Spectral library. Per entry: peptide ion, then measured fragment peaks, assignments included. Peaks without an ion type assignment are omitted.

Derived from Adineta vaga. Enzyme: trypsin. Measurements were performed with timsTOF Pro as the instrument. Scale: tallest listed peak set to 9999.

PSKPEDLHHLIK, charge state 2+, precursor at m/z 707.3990
{216.133, 813} (internal SK)
{251.150, 774} (internal LH)
{260.196, 788} (y2)
{295.177, 544} (b3-18)
{313.188, 2803} (b3)
{342.131, 750} (internal PED)
{373.281, 1137} (y3)
{455.217, 715} (internal PEDL)
{510.339, 3110} (y4)
{521.258, 1356} (b9^2+)
{551.307, 2026} (y9^2+)
{568.796, 683} (b10-18^2+)
{577.803, 2228} (b10^2+)
{578.304, 2685} (b10^2+ M+1)
{592.277, 1887} (internal PEDLH)
{615.355, 3327} (y10^2+)
{615.853, 4991} (y10^2+ M+1)
{625.337, 1119} (b11-18^2+)
{634.344, 3116} (b11^2+)
{647.402, 1834} (y5)
{654.308, 1245} (b6)
{658.871, 1782} (y11^2+)
{698.392, 2999} (prec-18^2+)
{698.890, 3003} (prec-17^2+)
{729.332, 2831} (internal PEDLHH)
{760.482, 2591} (y6)
{767.395, 624} (b7)
{904.453, 1963} (b8)
{1004.546, 1336} (y8)
{1005.555, 1580} (y8 M+1)
{1083.590, 1000} (y9-18)
{1101.607, 9999} (y9)
{1229.692, 973} (y10)
Match probability: 0.99

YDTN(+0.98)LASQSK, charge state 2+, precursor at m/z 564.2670
{234.146, 541} (y2)
{251.104, 1297} (a2)
{279.098, 2405} (b2)
{330.168, 413} (internal TN(+0.98)L)
{332.111, 373} (internal DTN(+0.98))
{374.167, 373} (internal ASQS)
{380.145, 738} (b3)
{416.214, 235} (y8-18^2+)
{425.218, 243} (y8^2+)
{445.195, 914} (internal DTN(+0.98)L)
{473.729, 439} (y9-18^2+)
{474.225, 254} (y9-17^2+)
{477.163, 795} (b4-18)
{495.171, 1362} (b4)
{502.264, 691} (y5-18)
{503.248, 1733} (y5-17)
{520.274, 4484} (y5)
{555.259, 1562} (prec-18^2+)
{590.250, 368} (b5-18)
{608.261, 239} (b5)
{615.341, 486} (y6-18)
{616.326, 269} (y6-17)
{633.359, 4431} (y6)
{730.372, 600} (y7-18)
{748.383, 5087} (y7)
{831.423, 881} (y8-18)
{832.405, 364} (y8-17)
{849.432, 9999} (y8)
{946.448, 2297} (y9-18)
{964.457, 6230} (y9)
Match probability: 0.99